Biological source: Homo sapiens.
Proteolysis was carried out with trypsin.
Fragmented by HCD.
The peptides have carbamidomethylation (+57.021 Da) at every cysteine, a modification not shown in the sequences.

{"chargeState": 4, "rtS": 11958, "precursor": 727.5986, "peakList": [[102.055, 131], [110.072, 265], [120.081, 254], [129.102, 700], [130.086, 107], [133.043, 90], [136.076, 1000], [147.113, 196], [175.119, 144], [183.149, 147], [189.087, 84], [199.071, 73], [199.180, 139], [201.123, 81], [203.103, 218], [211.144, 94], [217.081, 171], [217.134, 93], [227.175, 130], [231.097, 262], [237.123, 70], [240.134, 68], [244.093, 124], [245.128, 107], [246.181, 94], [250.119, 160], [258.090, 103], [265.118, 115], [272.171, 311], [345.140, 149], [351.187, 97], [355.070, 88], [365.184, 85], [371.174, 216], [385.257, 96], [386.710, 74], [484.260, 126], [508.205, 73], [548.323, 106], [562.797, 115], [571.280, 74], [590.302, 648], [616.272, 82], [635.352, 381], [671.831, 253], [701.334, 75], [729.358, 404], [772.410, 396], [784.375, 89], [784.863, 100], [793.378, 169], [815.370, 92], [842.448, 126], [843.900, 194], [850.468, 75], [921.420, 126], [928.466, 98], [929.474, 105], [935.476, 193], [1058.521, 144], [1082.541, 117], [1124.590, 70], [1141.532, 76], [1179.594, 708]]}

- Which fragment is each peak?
  175.119 [y1 +R], 272.171 [y2 +P], 385.257 [y3 +L], 548.323 [y4 +Y], 635.352 [y5 +S], 772.410 [y6 +H], 386.710 [y6^2+], 935.476 [y7 +Y], 1082.541 [y8 +F], 1179.594 [y9 +P], 590.302 [y9^2+], 671.831 [y10^2+ +Y], 793.378 [y12^2+ +EN], 843.900 [y13^2+ +T], 231.097 [b2 +TE], 616.272 [b5 +KPC], 729.358 [b6 +L], 365.184 [b6^2+], 842.448 [b7 +L], 929.474 [b8 +S], 1058.521 [b9 +E], 784.375 [y12-H2O^2+], 784.863 [y12-NH3^2+], 203.103 [a2], 183.149 [int(LP-CO)], 189.087 [int(SE-CO)], 199.071 [int(SE-H2O)], 199.180 [int(LL-CO)], 201.123 [int(LS)], 211.144 [int(LP)], 217.081 [int(SE)], 217.134 [int(PF-CO)], 227.175 [int(LL)], 237.123 [int(YT-CO)], 244.093 [int(EN)], 245.128 [int(PF)], 258.090 [int(PC)], 265.118 [int(YT)], 345.140 [int(TEN)], 371.174 [int(PCL)], 484.260 [int(PCLL)], 508.205 [int(YTEN)], 102.055 [E immonium], 110.072 [H immonium], 120.081 [F immonium], 133.043 [C(cam) immonium], 136.076 [Y immonium]

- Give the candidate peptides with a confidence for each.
  1. TEKPCLLSEYTENYPFYHSYLPR - 0.99